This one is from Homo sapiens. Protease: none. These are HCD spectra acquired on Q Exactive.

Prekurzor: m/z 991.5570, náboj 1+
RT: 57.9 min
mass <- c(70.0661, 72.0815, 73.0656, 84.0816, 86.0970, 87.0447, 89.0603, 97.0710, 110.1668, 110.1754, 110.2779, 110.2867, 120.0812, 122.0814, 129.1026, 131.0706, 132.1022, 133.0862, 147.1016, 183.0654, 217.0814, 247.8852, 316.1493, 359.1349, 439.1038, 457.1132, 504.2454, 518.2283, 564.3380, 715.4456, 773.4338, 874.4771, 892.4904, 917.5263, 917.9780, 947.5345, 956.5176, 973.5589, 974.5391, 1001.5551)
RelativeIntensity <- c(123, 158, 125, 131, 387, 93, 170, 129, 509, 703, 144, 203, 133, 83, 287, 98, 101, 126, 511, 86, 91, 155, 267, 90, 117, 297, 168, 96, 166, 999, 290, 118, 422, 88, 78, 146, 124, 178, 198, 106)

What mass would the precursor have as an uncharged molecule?
From (m/z − 1.00728) × 1 we get 990.550 Da.

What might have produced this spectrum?
FEGAVIRTV (0.98)

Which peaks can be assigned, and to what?
72.0815 = immonium V, 86.0970 = immonium L/I, 120.0812 = immonium F, 504.2454 = b5, 715.4456 = y7, 773.4338 = b7, 874.4771 = b8, 973.5589 = p-H2O, 974.5391 = p-NH3

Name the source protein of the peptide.
Ribosome biogenesis protein BMS1 homolog (BMS1, Q14692), residues 1056 to 1064.

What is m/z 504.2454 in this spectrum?
You are looking at b5 at m/z 504.2454, which corresponds to the first 5 residues (FEGAV), charge 1+.

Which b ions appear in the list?
b5, b7 and b8.